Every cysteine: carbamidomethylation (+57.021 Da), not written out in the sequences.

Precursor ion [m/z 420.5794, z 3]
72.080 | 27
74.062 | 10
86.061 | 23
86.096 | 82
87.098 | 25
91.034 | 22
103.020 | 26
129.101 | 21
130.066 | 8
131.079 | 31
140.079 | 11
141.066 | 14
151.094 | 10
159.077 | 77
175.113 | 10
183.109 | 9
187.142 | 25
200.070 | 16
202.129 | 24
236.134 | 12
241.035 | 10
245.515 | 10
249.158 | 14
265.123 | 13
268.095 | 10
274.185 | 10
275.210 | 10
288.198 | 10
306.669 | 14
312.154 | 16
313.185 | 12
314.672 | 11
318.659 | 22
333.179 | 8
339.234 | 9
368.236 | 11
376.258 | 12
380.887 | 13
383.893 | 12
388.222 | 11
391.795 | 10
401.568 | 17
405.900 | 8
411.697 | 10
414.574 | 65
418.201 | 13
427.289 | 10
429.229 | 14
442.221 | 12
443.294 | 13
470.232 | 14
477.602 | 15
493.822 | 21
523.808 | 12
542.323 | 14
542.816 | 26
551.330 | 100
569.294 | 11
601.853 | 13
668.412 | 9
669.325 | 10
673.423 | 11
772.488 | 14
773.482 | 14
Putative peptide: GTDTIVLGVEKK, 0.99
PTMs: none | Elemental formula: C55H98N14O19 | Explained intensity: 49% | Cleavages seen: 8 of 11 | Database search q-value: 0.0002 | Protein: Proteasome subunit alpha type (L484_026660, W9SKJ6) | Residues whose order the peaks leave open: L7-E10
Peak identities: imm V = 72.08; y1 2+ = 74.06; imm L/I = 86.10; y1-H2O = 129.10; a2 = 131.08; b2-H2O = 141.07; b2 = 159.08; y2 = 275.21; precursor-H2O 3+ = 414.57; y8 2+ = 443.29; b5-H2O = 470.23; y9 2+ = 493.82; y5-H2O = 542.32; y10-NH3 2+ = 542.82; y10 2+ = 551.33; b6-H2O = 569.29; y11 2+ = 601.85; y6 = 673.42; y7 = 772.49

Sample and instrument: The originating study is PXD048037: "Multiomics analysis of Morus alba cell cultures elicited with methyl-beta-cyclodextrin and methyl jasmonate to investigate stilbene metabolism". Source species: Morus alba. Sample details: material: suspension culture cells; extract: total protein, phenol extraction, tryptic digest; time: 48 h. The digestion used trypsin. Instrument used: 6550 iFunnel Q-TOF LC/MS. Fragmentation used: CID.